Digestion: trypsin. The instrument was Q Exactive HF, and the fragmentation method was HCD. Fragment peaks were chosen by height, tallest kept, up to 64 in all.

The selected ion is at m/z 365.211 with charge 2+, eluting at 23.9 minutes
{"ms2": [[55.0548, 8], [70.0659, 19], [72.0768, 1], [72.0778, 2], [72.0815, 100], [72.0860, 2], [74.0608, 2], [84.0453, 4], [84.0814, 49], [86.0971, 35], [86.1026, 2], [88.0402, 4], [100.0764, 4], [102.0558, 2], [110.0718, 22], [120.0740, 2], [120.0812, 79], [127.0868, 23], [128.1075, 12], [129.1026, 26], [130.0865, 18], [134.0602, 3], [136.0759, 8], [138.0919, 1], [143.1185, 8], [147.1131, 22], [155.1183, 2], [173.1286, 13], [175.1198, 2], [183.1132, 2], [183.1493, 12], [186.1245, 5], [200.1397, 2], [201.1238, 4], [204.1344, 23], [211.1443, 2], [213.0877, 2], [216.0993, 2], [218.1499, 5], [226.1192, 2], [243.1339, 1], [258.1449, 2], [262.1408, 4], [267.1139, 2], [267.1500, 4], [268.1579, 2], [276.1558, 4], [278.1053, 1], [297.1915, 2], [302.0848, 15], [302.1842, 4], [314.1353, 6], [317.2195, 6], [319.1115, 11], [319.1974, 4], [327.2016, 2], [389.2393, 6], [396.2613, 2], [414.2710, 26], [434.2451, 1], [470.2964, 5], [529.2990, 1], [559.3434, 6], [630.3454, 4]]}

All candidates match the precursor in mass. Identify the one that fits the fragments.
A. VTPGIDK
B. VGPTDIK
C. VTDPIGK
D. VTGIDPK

Option C. How many b and y ions does each candidate match? 5 for A, 2 for B, 7 for C and 5 for D.

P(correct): 0.99
Ions assigned:
147.1131: y1
204.1344: y2
317.2195: y3
414.2710: y4
529.2990: y5
630.3454: y6
201.1238: b2
129.1026: y1-H2O
130.0865: y1-NH3
186.1245: y2-H2O
396.2613: y4-H2O
183.1132: b2-H2O
173.1286: a2
183.1493: int(PI-CO)
211.1443: int(PI)
213.0877: int(DP)
314.1353: int(TDP)
70.0659: immonium P
72.0815: immonium V
74.0608: immonium T
84.0814: immonium K-NH3
86.0971: immonium L/I
88.0402: immonium D